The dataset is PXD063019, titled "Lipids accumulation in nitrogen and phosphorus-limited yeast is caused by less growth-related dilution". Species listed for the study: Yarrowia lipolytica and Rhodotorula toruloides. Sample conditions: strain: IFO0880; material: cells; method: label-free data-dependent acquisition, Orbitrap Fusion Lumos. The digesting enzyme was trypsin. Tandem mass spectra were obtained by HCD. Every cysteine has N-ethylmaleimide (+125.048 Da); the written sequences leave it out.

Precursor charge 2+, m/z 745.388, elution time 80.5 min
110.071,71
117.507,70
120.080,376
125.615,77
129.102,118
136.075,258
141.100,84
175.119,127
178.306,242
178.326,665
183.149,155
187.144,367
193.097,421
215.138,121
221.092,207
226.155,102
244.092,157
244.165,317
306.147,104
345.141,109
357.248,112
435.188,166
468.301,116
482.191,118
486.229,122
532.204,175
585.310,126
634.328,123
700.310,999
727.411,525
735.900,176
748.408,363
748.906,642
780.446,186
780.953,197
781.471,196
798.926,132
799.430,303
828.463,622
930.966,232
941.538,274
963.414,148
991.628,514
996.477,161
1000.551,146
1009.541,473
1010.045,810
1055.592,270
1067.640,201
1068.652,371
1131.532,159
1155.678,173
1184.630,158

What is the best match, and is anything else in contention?
TGFENLTPSWLPK (prob. 0.99)

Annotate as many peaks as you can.
244.165 y2 | 357.248 y3 | 727.411 y6 | 828.463 y7 | 941.538 y8 | 1055.592 y9 | 1184.630 y10 | 306.147 b3 | 435.188 b4 | 129.102 y1-H2O | 226.155 y2-H2O | 532.204 b5-NH3 | 120.080 immonium F

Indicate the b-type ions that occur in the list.
b3 and b4.

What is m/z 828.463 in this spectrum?
The signal at m/z 828.463 corresponds to y7, namely the last 7 residues (TPSWLPK), charge 1+.

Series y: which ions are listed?
y2, y3, y6, y7, y8, y9 and y10.

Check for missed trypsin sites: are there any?
Zero missed sites.